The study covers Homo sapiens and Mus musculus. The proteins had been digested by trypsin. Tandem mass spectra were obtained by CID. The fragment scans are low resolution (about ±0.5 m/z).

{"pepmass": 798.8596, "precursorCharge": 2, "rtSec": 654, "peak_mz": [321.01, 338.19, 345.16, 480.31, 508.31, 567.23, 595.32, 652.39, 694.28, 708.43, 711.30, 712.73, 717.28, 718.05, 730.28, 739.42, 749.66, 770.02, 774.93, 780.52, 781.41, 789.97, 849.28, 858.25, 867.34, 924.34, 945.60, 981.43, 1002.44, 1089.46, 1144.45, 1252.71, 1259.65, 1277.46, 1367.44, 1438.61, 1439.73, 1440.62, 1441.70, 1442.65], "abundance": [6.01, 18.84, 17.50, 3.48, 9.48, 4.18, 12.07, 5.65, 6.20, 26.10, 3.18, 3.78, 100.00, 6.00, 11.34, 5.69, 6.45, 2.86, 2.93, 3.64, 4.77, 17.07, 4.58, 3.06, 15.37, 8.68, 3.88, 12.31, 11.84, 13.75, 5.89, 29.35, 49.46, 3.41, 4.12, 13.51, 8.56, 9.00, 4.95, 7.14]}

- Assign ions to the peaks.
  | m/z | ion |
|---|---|
| 338.19 | y2 +RY |
| 730.28 | y6 |
| 858.25 | y7 +Q |
| 1002.44 | y9 +GS |
| 1089.46 | y10 +S |
| 1252.71 | y11 +Y |
| 345.16 | b1 +(tmt)-D |
| 508.31 | b2 +Y |
| 595.32 | b3 +S |
| 652.39 | b4 +G |
| 739.42 | b5 +S |
| 867.34 | b6 +Q |
| 924.34 | b7 +G |
| 981.43 | b8 +G |
| 1144.45 | b9 +Y |
| 1259.65 | b10 +D |
| 708.43 | b11++ +R |
| 849.28 | b6-H2O |
| 480.31 | a2 |
| 567.23 | a3 |
| 711.30 | a5 |
| 789.97 | precursor-H2O++ |

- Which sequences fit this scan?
  (tmt)-DYSGSQGGYDRY
P(correct): 99%

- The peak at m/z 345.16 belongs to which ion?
  Peak m/z 345.16 -> b1: the first residue (D), charge 1+.

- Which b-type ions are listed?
  b1, b2, b3, b4, b5, b6, b7, b8, b9, b10 and b11.

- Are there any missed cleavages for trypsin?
  1 missed: after R11.

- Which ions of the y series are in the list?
  y2, y6, y7, y9, y10 and y11.